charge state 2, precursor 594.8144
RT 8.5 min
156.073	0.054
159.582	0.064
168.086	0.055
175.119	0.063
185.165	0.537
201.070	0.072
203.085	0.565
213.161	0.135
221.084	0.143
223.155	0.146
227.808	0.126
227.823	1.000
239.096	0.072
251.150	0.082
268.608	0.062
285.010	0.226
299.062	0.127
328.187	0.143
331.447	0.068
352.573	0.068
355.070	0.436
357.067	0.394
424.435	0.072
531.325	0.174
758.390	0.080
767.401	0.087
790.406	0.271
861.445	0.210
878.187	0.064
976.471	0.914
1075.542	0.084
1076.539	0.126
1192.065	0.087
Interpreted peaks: 175.119 -> y1 +R | 531.325 -> y5 | 790.406 -> y8 +GSD | 861.445 -> y9 +A | 976.471 -> y10 +D | 1075.542 -> y11 +V | 213.161 -> b2 +IV | 328.187 -> b3 +D | 185.165 -> a2
Ranking:
- IVDAGSDAVVSR (confidence 0.99)
Formula: C49H85N15O19; Calculated monoisotopic mass: 1187.6146 Da; Share of listed intensity explained: 37%; Backbone bonds with an ion: 6 of 11; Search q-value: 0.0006; Precursor neutral mass: 1187.614 Da

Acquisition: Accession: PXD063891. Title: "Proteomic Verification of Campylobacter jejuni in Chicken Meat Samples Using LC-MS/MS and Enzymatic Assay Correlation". Peptides were generated by digestion with trypsin. Run on Orbitrap Exploris 240.